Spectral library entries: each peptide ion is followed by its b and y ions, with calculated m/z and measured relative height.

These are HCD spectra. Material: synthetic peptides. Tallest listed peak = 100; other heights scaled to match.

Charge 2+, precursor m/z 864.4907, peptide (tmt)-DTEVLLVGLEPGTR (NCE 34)
1) 175.119 17 y1+
2) 345.197 28 b1+
3) 430.241 100 y4+
4) 446.245 9 b2+
5) 559.283 4 y5+
6) 575.287 42 b3+
7) 672.367 3 y6+
8) 674.356 39 b4+
9) 729.389 23 y7+
10) 787.440 49 b5+
11) 828.457 17 y8+
12) 900.524 40 b6+
13) 941.541 17 y9+
14) 999.592 22 b7+
15) 1054.625 15 y10+
16) 1056.614 19 b8+
17) 1153.694 11 y11+
18) 1169.698 7 b9+
19) 1282.737 5 y12+
20) 1298.740 12 b10+
21) 1383.784 11 y13+

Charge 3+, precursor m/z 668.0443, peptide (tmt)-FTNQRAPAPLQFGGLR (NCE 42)
1) 175.119 100 y1+
2) 275.161 1 y5++
3) 288.203 6 y2+
4) 345.224 5 y3+
5) 377.239 39 b1+
6) 402.246 17 y4+
7) 438.748 43 b5++
8) 444.259 9 y8++
9) 474.267 10 b6++
10) 478.286 24 b2+
11) 522.793 5 b7++
12) 549.314 20 y5+
13) 558.312 43 b8++
14) 592.329 23 b3+
15) 606.838 11 b9++
16) 641.873 2 y12++
17) 663.380 17 b10++
18) 677.373 17 y6+
19) 705.902 3 y13++
20) 720.388 14 b4+
21) 727.409 16 b11++
22) 762.923 2 y14++
23) 790.457 9 y7+
24) 800.943 3 b12++
25) 813.447 4 y15++
26) 829.454 5 b13++
27) 857.965 4 b14++
28) 876.489 2 b5+
29) 887.510 34 y8+
30) 914.507 4 b15++
31) 958.547 9 y9+
32) 1055.600 39 y10+
33) 1115.616 2 b8+
34) 1126.637 18 y11+

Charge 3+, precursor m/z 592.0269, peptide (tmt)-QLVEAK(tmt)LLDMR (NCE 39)
1) 175.119 11 y1+
2) 306.159 100 y2+
3) 358.229 10 b1+
4) 471.313 7 b2+
5) 538.328 3 y7++
6) 564.363 9 b6++
7) 570.381 5 b3+
8) 602.850 1 y8++
9) 620.905 7 b7++
10) 652.384 1 y9++
11) 677.447 5 b8++
12) 699.424 4 b4+
13) 708.926 3 y10++
14) 734.961 59 b9++
15) 800.481 2 b10++

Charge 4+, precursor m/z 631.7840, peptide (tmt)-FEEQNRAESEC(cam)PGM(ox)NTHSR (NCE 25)
1) 262.151 8 y2+
2) 399.210 8 y3+
3) 458.209 62 y8++
4) 500.258 8 y4+
5) 538.224 8 y9++
6) 614.300 23 y5+
7) 617.307 15 b8++
8) 660.823 8 b9++
9) 725.344 85 b10++
10) 761.336 8 y6+
11) 805.359 100 b11++
12) 818.357 8 y7+
13) 882.396 31 b13++
14) 915.410 23 y8+

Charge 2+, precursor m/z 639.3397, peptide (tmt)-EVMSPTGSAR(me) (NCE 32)
1) 189.135 94 y1+
2) 260.172 7 y2+
3) 359.213 100 b1+
4) 404.225 4 y4+
5) 458.281 68 b2+
6) 589.322 50 b3+
7) 602.326 48 y6+
8) 676.354 77 b4+
9) 689.358 49 y7+
10) 820.398 56 y8+
11) 874.454 12 b6+
12) 919.467 58 y9+
13) 931.476 13 b7+
14) 1018.508 27 b8+
15) 1089.545 41 b9+

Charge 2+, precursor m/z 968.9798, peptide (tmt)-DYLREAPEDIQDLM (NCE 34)
1) 150.058 4 y1+
2) 263.142 2 y2+
3) 345.197 14 b1+
4) 508.260 3 b2+
5) 537.793 2 b7++
6) 602.314 9 b8++
7) 621.345 3 b3+
8) 659.827 96 b9++
9) 716.370 11 b10++
10) 777.446 2 b4+
11) 780.399 18 b11++
12) 837.912 100 b12++
13) 894.454 9 b13++
14) 906.488 3 b5+
15) 977.525 4 b6+
16) 1203.621 2 b8+
17) 1318.648 15 b9+
18) 1431.732 3 b10+
19) 1559.790 2 b11+
20) 1592.762 3 y13+
21) 1674.817 2 b12+

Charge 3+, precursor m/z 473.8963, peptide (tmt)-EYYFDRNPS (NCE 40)
1) 203.103 58 y2+
2) 317.146 4 y3+
3) 359.213 6 b1+
4) 473.247 44 y4+
5) 522.276 100 b2+
6) 552.272 10 b6++
7) 588.274 62 y5+
8) 609.293 9 b7++
9) 685.339 13 b3+
10) 735.342 53 y6+
11) 832.408 3 b4+
12) 898.405 10 y7+
13) 947.435 9 b5+

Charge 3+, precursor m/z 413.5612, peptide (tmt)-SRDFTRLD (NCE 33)
1) 134.045 32 y1+
2) 237.155 25 b2++
3) 247.129 14 y2+
4) 294.669 100 b3++
5) 368.203 15 b4++
6) 403.230 31 y3+
7) 418.727 28 b5++
8) 496.777 8 b6++
9) 504.278 81 y4+
10) 651.346 60 y5+
11) 766.373 25 y6+

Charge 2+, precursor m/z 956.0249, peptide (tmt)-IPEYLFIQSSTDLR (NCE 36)
1) 175.119 23 y1+
2) 288.203 100 y2+
3) 343.254 88 b1+
4) 403.230 3 y3+
5) 440.307 1 b2+
6) 569.350 7 b3+
7) 591.310 2 y5+
8) 678.342 4 y6+
9) 732.413 5 b4+
10) 806.400 4 y7+
11) 845.497 4 b5+
12) 919.484 3 y8+
13) 992.565 2 b6+
14) 1066.553 3 y9+

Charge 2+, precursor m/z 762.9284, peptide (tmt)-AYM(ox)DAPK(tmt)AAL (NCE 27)
1) 301.207 41 b1+
2) 464.271 21 b2+
3) 611.306 8 b3+
4) 612.828 3 y9++
5) 626.344 30 b7++
6) 631.434 2 y4+
7) 661.863 50 b8++
8) 697.381 72 b9++
9) 726.333 83 b4+
10) 728.487 36 y5+
11) 797.370 18 b5+
12) 799.524 100 y6+
13) 914.551 7 y7+
14) 1061.586 5 y8+
15) 1224.650 8 y9+

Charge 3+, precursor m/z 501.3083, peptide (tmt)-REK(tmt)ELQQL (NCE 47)
1) 132.102 66 y1+
2) 193.639 20 b1++
3) 258.161 12 b2++
4) 260.160 9 y2+
5) 386.271 23 b1+
6) 436.790 15 b3++
7) 494.305 9 y6++
8) 501.303 100 y4+
9) 515.314 38 b2+
10) 557.853 56 b5++
11) 621.882 26 b6++
12) 1001.614 4 b4+

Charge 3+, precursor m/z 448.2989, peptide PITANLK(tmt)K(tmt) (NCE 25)
1) 211.144 11 b2+
2) 312.192 3 b3+
3) 367.270 6 y2++
4) 376.276 4 y1+
5) 383.229 1 b4+
6) 423.812 3 y3++
7) 480.834 11 y4++
8) 516.352 15 y5++
9) 566.876 100 y6++
10) 623.418 18 y7++

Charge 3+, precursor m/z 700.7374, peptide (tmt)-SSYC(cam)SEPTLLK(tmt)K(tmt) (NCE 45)
1) 317.202 65 b1+
2) 367.270 6 y2++
3) 376.276 85 y1+
4) 404.234 100 b2+
5) 423.812 8 y3++
6) 480.355 7 y4++
7) 530.878 5 y5++
8) 567.298 76 b3+
9) 579.405 40 y6++
10) 727.328 77 b4+
11) 733.534 42 y2+
12) 814.360 64 b5+
13) 846.618 28 y3+
14) 848.989 3 y10++
15) 943.403 99 b6+
16) 959.702 16 y4+
17) 1040.456 10 b7+
18) 1060.749 8 y5+
19) 1141.503 22 b8+
20) 1157.802 29 y6+
21) 1254.587 12 b9+
22) 1286.845 3 y7+
23) 1367.671 5 b10+
24) 1373.877 3 y8+

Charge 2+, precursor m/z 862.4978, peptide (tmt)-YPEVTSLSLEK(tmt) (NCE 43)
1) 376.276 66 y1+
2) 393.234 100 b1+
3) 490.286 10 b2+
4) 505.318 29 y2+
5) 618.402 13 y3+
6) 619.329 56 b3+
7) 705.434 21 y4+
8) 718.397 15 b4+
9) 818.518 6 y5+
10) 819.445 11 b5+
11) 905.551 7 y6+
12) 906.477 9 b6+
13) 1006.598 5 y7+
14) 1106.593 3 b8+
15) 1331.762 3 y10+